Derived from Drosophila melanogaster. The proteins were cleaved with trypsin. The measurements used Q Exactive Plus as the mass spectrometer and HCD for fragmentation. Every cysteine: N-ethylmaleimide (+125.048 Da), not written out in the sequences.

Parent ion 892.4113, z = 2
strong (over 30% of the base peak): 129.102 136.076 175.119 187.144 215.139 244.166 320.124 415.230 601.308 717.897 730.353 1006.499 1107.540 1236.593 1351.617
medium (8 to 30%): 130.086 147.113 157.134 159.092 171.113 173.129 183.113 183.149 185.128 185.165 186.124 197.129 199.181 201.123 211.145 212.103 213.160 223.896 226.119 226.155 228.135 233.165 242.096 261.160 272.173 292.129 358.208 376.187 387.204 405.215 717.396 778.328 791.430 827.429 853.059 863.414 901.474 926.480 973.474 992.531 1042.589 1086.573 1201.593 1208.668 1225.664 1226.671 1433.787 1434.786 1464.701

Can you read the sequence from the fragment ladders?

The precursor ion (m/z 892.4113, charge 2+) has a neutral mass of 1782.808 Da.

The y series is read from the C-terminus and starts from water plus a proton (19.018):
y1 147.113: +128.095 = K
y2 244.166: +97.053 = P
y3 358.208: +114.042 = N
y4 415.230: +57.022 = G
y5 601.308: +186.078 = W
y6 730.353: +129.045 = E
y8 1006.499: +276.146 = possibly L/I + Y
y9 1107.540: +101.041 = T
y10 1236.593: +129.053 = E
y11 1351.617: +115.024 = D
y12 1464.701: +113.084 = L/I
Subtracting the last y ion from MH+: 319.11 = an unresolved gap

b series, read from the N-terminus, beginning at a proton (1.007):
b ion 320.124: +319.117 = an unresolved gap
b ion 778.328: +458.204 = an unresolved gap

Combined: <319.117>LDET<276.146>EWGNPK. These steps give only the mass of each gap. Read L as L or I.

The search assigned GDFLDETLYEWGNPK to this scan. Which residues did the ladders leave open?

319.117 = GDF (calculated 319.117)
276.146 = LY (calculated 276.147)
Whole peptide: calculated 1782.810 Da, measured 1782.808.

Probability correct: 0.99
Labelled peaks: y1-H2O at 129.10, y1-NH3 at 130.09, Y immonium at 136.08, y1 at 147.11, W immonium at 159.09, internal TL-CO at 187.14, internal TL-H2O at 197.13, internal NP at 212.10, internal TL at 215.14, y2-H2O at 226.16, internal FL-CO at 233.17, y2 at 244.17, internal FL at 261.16, a3 at 292.13, b3 at 320.12, y3 at 358.21, internal DFL at 376.19, y4 at 415.23, y5 at 601.31, y6 at 730.35, b7 at 778.33, y8 at 1006.50, y9 at 1107.54, y10 at 1236.59, y11 at 1351.62, y12 at 1464.70